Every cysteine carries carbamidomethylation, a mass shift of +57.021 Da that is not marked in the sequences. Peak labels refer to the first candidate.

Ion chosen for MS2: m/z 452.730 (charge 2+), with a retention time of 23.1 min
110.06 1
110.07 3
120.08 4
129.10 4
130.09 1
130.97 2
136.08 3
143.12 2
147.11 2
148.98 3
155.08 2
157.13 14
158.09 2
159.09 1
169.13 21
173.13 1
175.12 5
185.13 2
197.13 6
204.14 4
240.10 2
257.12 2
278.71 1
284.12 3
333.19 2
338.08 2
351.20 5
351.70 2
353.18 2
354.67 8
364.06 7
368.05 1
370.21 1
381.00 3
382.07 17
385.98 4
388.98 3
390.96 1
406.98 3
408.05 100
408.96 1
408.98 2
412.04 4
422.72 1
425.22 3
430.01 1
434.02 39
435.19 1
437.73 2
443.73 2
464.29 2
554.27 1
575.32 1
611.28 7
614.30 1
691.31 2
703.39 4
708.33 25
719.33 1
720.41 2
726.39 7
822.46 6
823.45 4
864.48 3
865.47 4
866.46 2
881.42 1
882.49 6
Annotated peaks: imm. F at 120.08, y1-H2O at 129.10, y1-NH3 at 130.09, y1 at 147.11, a2 at 169.13, b2 at 197.13, y2 at 204.14, y3 at 351.20, y6++ at 354.67, b4 at 425.22, y6-NH3 at 691.31, y6 at 708.33
Call: PVNNEFGK, 80%; or PVPGEYSR, 5%

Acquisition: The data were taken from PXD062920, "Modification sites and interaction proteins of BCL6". The origin of the sample is Homo sapiens. The study maps post-translational modification sites of the transcriptional repressor BCL6 and identifies its interacting proteins. BCL6 immunocomplexes were separated by gel, and the BCL6 band was excised and analysed by mass spectrometry. Conditions of this sample: material: BCL6 immunocomplex gel band; extract: BCL6 immunoprecipitation, in-gel trypsin digest; treatment: bait: BCL6. For digestion, trypsin was used. Fragmentation: HCD; instrument: Orbitrap Fusion Lumos.